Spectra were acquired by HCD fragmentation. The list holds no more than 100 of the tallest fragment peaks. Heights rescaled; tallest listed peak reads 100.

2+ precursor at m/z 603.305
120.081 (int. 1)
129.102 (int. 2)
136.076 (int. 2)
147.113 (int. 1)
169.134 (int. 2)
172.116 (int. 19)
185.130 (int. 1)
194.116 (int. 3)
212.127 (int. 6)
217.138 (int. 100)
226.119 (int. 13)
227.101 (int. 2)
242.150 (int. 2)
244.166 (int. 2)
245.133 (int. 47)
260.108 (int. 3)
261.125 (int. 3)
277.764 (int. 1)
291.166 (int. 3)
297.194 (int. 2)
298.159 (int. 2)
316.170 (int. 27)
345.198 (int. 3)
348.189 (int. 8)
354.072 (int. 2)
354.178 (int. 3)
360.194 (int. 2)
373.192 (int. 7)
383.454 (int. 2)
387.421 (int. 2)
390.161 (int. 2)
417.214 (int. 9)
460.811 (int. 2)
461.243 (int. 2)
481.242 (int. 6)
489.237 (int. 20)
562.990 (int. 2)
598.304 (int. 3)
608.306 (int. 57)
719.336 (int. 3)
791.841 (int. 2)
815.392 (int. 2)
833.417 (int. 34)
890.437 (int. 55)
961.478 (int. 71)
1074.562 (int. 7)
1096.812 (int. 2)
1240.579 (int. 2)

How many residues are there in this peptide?
A total of 12 residues.

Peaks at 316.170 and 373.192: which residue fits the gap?
The gap amounts to 57.022; the matching residue is glycine (G) at residue mass 57.021.

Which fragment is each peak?
147.113,y1 +K
291.166,y3 +GS
348.189,y4 +G
608.306,y6 +PY
833.417,y8 +PQ
417.214,y8²⁺
890.437,y9 +G
961.478,y10 +A
481.242,y10²⁺
1074.562,y11 +L
245.133,b2 +ML
316.170,b3 +A
373.192,b4 +G
598.304,b6 +PQ
129.102,y1-H2O
719.336,y7-NH3
298.159,b3-H2O
217.138,a2
345.198,a4
185.130,internal LA
226.119,internal PQ
242.150,internal LAG
261.125,internal PY
354.178,internal AGPQ
136.076,Imm-Y

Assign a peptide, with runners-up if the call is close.
MLAGPQPYGGSK 99%